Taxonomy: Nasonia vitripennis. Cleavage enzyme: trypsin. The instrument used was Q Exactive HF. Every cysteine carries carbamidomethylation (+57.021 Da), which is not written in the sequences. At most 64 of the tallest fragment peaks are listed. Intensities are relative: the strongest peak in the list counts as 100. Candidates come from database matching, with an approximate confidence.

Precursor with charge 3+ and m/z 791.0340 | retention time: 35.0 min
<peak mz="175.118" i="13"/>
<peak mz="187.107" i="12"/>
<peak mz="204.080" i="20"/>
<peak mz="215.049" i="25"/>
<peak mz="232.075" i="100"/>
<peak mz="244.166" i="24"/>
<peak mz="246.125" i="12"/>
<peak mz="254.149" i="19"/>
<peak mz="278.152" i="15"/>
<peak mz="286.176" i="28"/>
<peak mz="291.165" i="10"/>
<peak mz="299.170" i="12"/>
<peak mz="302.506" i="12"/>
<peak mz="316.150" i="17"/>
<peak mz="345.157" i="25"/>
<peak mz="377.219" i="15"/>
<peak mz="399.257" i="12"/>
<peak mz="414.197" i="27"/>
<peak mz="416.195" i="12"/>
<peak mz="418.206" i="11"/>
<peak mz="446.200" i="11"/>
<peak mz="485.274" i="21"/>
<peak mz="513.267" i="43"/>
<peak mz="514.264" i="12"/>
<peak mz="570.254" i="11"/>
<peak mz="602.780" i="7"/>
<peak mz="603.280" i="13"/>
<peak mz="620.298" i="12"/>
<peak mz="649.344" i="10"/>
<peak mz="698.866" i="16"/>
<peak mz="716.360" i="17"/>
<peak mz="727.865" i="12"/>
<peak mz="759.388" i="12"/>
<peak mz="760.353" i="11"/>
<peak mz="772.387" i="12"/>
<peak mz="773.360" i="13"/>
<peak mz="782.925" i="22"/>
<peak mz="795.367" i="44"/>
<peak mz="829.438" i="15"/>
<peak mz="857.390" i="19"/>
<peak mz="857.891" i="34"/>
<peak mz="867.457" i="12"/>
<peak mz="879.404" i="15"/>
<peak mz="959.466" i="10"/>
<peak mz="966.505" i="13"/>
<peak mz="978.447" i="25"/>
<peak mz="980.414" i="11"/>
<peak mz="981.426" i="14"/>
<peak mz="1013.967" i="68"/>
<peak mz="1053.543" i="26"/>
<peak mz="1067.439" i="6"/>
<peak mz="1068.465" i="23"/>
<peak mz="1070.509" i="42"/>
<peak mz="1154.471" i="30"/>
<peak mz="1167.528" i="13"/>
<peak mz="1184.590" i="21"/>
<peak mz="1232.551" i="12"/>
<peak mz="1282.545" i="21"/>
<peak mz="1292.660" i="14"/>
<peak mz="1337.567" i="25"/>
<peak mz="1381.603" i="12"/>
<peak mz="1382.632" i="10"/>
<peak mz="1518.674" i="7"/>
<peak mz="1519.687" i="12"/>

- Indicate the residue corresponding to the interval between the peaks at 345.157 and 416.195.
  The observed gap, 71.038, agrees with the residue mass of alanine (A), 71.037.

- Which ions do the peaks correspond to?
  y4	570.254
y6 +PQ	795.367
y8 +GE	981.426
y9 +S	1068.465
y10 +V	1167.528
y11 +D	1282.545
y12 +V	1381.603
y13 +H	1518.674
y17++	978.447
y18++ +A	1013.967
y19++ +I	1070.509
b2 +AC	232.075
b3 +I	345.157
b4 +A	416.195
b11++	602.780
a2	204.080
y13 iso1	1519.687

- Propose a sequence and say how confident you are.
  ACIAAQTHHVDVSGEPQYMEK (98%)
Probably mixed in: SVVLMSHLGRPDGSK (2+), giving b2 187.107, b3 286.176, y3 291.165, b4 399.257, y9 966.505, y10 1053.543